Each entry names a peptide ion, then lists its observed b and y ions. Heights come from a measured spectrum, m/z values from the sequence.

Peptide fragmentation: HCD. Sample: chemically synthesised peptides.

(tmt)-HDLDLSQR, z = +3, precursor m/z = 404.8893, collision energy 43
175.1190, int 460 y1
184.1182, int 539 b1^2
241.6317, int 300 b2^2
298.1737, int 20 b3^2
303.1775, int 100 y2
355.6872, int 40 b4^2
367.2291, int 719 b1
390.2096, int 440 y3
482.2561, int 999 b2
503.2936, int 280 y4
595.3401, int 40 b3
618.3206, int 170 y5
710.3671, int 110 b4

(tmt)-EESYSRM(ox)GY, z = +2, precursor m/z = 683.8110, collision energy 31
182.0812, int 310 y1
239.1026, int 420 y2
359.2128, int 200 b1
386.1380, int 230 y3
488.2554, int 210 b2
491.2456, int 999 b6^2
564.7633, int 789 b7^2
575.2874, int 170 b3
593.2740, int 599 b8^2
738.3508, int 320 b4
825.3828, int 210 b5
879.3665, int 130 y7
981.4839, int 420 b6
1008.4091, int 110 y8
1128.5193, int 180 b7
1185.5408, int 70 b8

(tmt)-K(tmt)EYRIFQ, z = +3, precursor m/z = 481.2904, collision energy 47
147.0764, int 619 y1
294.1448, int 230 y2
294.2177, int 280 b1^2
358.7390, int 999 b2^2
440.2707, int 509 b3^2
518.3212, int 30 b4^2
563.3300, int 70 y4
587.4281, int 50 b1
716.4707, int 40 b2
726.3933, int 190 y5
855.4359, int 70 y6
879.5340, int 70 b3

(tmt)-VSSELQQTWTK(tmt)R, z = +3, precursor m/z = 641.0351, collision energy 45
175.1190, int 509 y1
266.6920, int 20 y2^2
317.2159, int 10 y3^2
329.2386, int 270 b1
410.2556, int 40 y4^2
416.2707, int 180 b2
460.7794, int 20 y5^2
503.3027, int 260 b3
532.3768, int 30 y2
588.8380, int 20 y7^2
632.3453, int 999 b4
645.3800, int 60 y8^2
745.4293, int 300 b5
753.4173, int 20 y10^2
796.9333, int 30 y11^2
819.5038, int 70 y4
873.4879, int 180 b6
873.9932, int 30 b11^2
920.5515, int 110 y5
1001.5465, int 70 b7
1048.6101, int 60 y6
1102.5941, int 30 b8
1176.6687, int 60 y7
1289.7527, int 40 y8
1592.8594, int 30 y11

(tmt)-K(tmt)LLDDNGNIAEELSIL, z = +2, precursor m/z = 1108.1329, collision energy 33
245.1860, int 30 y2
587.4281, int 50 b1
664.8824, int 340 b8^2
700.5121, int 20 b2
721.4244, int 420 b9^2
756.9429, int 380 b10^2
813.5963, int 30 b3
821.4642, int 549 b11^2
885.9855, int 999 b12^2
928.6232, int 70 b4
942.5276, int 330 b13^2
986.0436, int 220 b14^2
1042.5856, int 20 b15^2
1043.6501, int 90 b5
1157.6930, int 20 b6
1214.7145, int 20 b7
1328.7574, int 40 b8
1441.8416, int 40 b9
1512.8787, int 30 b10
1641.9213, int 10 b11

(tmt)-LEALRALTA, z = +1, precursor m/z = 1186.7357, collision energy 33
343.2543, int 210 b1
472.2969, int 390 b2
531.3250, int 160 y5
543.3340, int 470 b3
644.4090, int 160 y6
656.4180, int 490 b4
715.4461, int 999 y7
812.5192, int 719 b5
844.4887, int 90 y8
883.5563, int 190 b6
996.6403, int 170 b7

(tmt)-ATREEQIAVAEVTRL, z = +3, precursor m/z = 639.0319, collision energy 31
132.1019, int 50 y1
279.6817, int 80 b3^2
288.2030, int 30 y2
301.2073, int 40 b1
344.2030, int 110 b4^2
344.7030, int 50 y6^2
389.2507, int 60 y3
408.7243, int 450 b5^2
472.7536, int 230 b6^2
488.3191, int 330 y4
529.2956, int 280 b7^2
564.8141, int 509 b8^2
614.3484, int 559 b9^2
614.8484, int 300 y11^2
649.8669, int 470 b10^2
688.3988, int 470 y6
714.3882, int 999 b11^2
763.9224, int 260 b12^2
787.4672, int 290 y7
807.9441, int 50 y14^2
814.4463, int 140 b13^2
858.5043, int 390 y8
971.5884, int 120 y9
1099.6470, int 120 y10
1228.6896, int 40 y11

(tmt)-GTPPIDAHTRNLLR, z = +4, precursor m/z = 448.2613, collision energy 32
175.1190, int 100 y1
287.1917, int 40 b1
303.8508, int 20 y7^3
327.5298, int 20 y8^3
365.8721, int 10 y9^3
386.7430, int 40 y6^2
388.2393, int 999 b2
435.9177, int 20 y11^3
455.2725, int 70 y7^2
468.2686, int 40 y12^3
485.2921, int 30 b3
490.7910, int 370 y8^2
515.3300, int 10 y4
539.3088, int 20 b13^3
548.3045, int 689 y9^2
604.8466, int 290 y10^2
653.3729, int 360 y11^2
810.4559, int 10 b6

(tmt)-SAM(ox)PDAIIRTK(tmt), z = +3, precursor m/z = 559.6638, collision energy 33
317.2022, int 27 b1
376.2757, int 41 y1
388.2393, int 14 b2
465.8185, int 999 y6^2
477.3234, int 68 y2
523.3320, int 14 y7^2
535.2748, int 41 b3
571.8584, int 41 y8^2
747.3544, int 68 b5
818.3916, int 14 b6

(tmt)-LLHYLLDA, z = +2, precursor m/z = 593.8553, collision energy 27
205.0819, int 50 y2
318.1660, int 90 y3
378.7339, int 779 b4^2
431.2500, int 40 y4
435.2760, int 999 b5^2
456.3383, int 50 b2
491.8180, int 529 b6^2
549.3315, int 909 b7^2
756.4606, int 130 b4
869.5446, int 130 b5

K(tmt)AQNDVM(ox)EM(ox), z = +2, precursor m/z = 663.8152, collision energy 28
166.0532, int 390 y1
295.0958, int 430 y2
393.7190, int 110 b5^2
429.3023, int 200 b2
442.1312, int 709 y3
443.2532, int 170 b6^2
516.7709, int 210 b7^2
541.1996, int 80 y4
557.3608, int 240 b3
581.2922, int 150 b8^2
671.4038, int 140 b4
786.4307, int 490 b5
885.4991, int 999 b6
1032.5345, int 460 b7